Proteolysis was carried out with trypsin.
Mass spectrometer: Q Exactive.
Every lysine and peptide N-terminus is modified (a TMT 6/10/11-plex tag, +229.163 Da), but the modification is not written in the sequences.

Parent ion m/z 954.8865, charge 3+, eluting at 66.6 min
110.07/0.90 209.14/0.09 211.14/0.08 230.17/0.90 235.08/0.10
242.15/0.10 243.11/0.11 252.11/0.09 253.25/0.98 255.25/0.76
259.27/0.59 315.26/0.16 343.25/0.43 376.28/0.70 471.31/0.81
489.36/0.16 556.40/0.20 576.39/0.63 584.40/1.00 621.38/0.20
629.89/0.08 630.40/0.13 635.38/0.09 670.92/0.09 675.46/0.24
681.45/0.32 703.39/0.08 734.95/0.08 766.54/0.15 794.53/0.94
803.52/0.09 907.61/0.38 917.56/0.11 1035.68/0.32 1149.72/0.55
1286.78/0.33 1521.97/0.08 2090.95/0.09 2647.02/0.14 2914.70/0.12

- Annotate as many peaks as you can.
  584.40 [b3] | 794.53 [b5] | 110.07 [imm(H)] | 230.17 [cleaved tag] | 471.31 [b2] | 376.28 [y1] | 576.39 [y3] | 1149.72 [b8] | 343.25 [b1] | 907.61 [b6] | 1286.78 [b9] | 681.45 [b4] | 1035.68 [b7] | 675.46 [y4] | 556.40 [a3] | 315.26 [a1] | 489.36 [y2] | 766.54 [a5] | 243.11 [int QN] | 917.56 [y6] | 242.15 [int QL] | 635.38 [b9-NH3^2] | 803.52 [y5] | 252.11 [int NH] | 211.14 [int LP] | 703.39 [int PLLQNH] | 734.95 [b11-H2O^2]

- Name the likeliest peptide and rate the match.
  IQLPLLQNHVTETTQNQVSIK (very high)